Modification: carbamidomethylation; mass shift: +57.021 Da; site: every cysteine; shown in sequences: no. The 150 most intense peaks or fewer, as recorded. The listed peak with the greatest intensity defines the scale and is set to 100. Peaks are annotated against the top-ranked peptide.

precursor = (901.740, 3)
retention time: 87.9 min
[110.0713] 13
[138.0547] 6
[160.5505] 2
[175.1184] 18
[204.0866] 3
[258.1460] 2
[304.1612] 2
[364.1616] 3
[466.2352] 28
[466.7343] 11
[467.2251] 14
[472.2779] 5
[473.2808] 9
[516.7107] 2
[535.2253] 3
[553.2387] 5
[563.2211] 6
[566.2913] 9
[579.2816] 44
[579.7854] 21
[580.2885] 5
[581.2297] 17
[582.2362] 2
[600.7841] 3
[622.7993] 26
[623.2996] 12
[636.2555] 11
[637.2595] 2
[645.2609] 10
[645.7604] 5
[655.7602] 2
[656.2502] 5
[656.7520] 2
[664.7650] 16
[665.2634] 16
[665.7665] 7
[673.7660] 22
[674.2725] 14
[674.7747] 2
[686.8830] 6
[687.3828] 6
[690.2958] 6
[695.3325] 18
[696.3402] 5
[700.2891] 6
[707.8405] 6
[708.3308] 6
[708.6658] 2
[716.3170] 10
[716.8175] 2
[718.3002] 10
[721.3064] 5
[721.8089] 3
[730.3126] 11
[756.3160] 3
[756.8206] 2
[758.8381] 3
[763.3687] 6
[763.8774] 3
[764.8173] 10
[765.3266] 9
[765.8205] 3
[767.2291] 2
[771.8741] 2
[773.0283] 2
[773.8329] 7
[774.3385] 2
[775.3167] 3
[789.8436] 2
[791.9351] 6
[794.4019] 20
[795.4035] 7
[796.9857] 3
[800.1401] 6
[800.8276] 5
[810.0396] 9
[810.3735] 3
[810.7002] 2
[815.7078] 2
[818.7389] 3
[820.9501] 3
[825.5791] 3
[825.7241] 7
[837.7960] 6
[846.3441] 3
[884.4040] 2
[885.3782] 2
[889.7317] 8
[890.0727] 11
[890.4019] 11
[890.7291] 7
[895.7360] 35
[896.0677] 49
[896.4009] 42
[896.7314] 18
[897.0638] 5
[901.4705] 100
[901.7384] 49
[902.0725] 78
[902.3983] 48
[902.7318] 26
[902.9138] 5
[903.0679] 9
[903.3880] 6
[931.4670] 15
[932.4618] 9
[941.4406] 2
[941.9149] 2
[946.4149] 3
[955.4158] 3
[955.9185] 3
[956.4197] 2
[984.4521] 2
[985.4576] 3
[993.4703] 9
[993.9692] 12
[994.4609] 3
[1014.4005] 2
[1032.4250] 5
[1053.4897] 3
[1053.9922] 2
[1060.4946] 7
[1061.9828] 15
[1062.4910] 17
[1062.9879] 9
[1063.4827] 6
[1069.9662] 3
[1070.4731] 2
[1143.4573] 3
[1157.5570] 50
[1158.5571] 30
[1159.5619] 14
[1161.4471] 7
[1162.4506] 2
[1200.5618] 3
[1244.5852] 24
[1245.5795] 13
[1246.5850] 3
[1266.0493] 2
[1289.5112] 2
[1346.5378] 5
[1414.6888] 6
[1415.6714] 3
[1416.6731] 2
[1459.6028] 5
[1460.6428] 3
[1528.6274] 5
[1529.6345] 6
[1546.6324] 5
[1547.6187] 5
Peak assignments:
- 175.1184: y1
- 304.1612: y2
- 467.2251: y3
- 566.2913: y4
- 695.3325: y5
- 794.4019: y6
- 931.4670: y7
- 466.2352: y7^2+
- 1060.4946: y8
- 1157.5570: y9
- 579.2816: y9^2+
- 1244.5852: y10
- 622.7993: y10^2+
- 1414.6888: y12
- 707.8405: y12^2+
- 771.8741: y13^2+
- 993.4703: y17^2+
- 1061.9828: y18^2+
- 773.0283: y20^3+
- 815.7078: y21^3+
- 581.2297: b5
- 718.3002: b6
- 775.3167: b7
- 903.3880: b8
- 1032.4250: b9
- 516.7107: b9^2+
- 1161.4471: b10
- 1289.5112: b11
- 645.2609: b11^2+
- 1346.5378: b12
- 673.7660: b12^2+
- 1459.6028: b13
- 730.3126: b13^2+
- 1546.6324: b14
- 773.8329: b14^2+
- 955.4158: b17^2+
- 763.3687: y13-NH3^2+
- 984.4521: y17-H2O^2+
- 1053.4897: y18-NH3^2+
- 563.2211: b5-H2O
- 700.2891: b6-H2O
- 1014.4005: b9-H2O
- 1143.4573: b10-H2O
- 636.2555: b11-H2O^2+
- 664.7650: b12-H2O^2+
- 665.2634: b12-NH3^2+
- 721.3064: b13-H2O^2+
- 1528.6274: b14-H2O
- 1529.6345: b14-NH3
- 764.8173: b14-H2O^2+
- 946.4149: b17-H2O^2+
- 553.2387: a5
- 690.2958: a6
- 895.7360: precursor-H2O^3+
- 901.7384: precursor^3+
- 258.1460: internal-GLS
- 364.1616: internal-PEH
- 110.0713: imm H
- 466.7343: y7^2+ isotope
- 579.7854: y9^2+ isotope
- 580.2885: y9^2+ 2nd isotope
- 582.2362: b5 isotope
- 623.2996: y10^2+ isotope
- 645.7604: b11^2+ isotope
- 665.7665: b12-NH3^2+ isotope
- 674.2725: b12^2+ isotope
- 674.7747: b12^2+ 2nd isotope
- 696.3402: y5 isotope
- 721.8089: b13-H2O^2+ isotope
- 763.8774: y13-NH3^2+ isotope
- 774.3385: b14^2+ isotope
- 795.4035: y6 isotope
- 896.0677: precursor-H2O^3+ isotope
- 896.4009: precursor-H2O^3+ 2nd isotope
- 896.7314: precursor-H2O^3+ 3rd isotope
- 902.0725: precursor^3+ isotope
- 955.9185: b17^2+ isotope
- 956.4197: b17^2+ 2nd isotope
- 993.9692: y17^2+ isotope
- 1053.9922: y18-NH3^2+ isotope
- 1062.4910: y18^2+ isotope
- 1062.9879: y18^2+ 2nd isotope
- 1063.4827: y18^2+ 3rd isotope
- 1158.5571: y9 isotope
- 1159.5619: y9 2nd isotope
- 1162.4506: b10 isotope
- 1245.5795: y10 isotope
- 1246.5850: y10 2nd isotope
ID: Q[+0.9840]EQGHHGQEEQGLSPEHVEVYER (fairly confident, 95%)
Mods: deamidation on Q1
Formula: C113H167N35O43
Explained intensity: 71%
Bonds covered: 20 of 22
Taxon: Homo sapiens
Observed mass: 2702.198 Da
Residues the ladder does not order: Q1-E2, G4-H5

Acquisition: The sample originates from Homo sapiens. Experimental condition: material: ejaculated spermatozoa. Spectra were acquired by HCD fragmentation.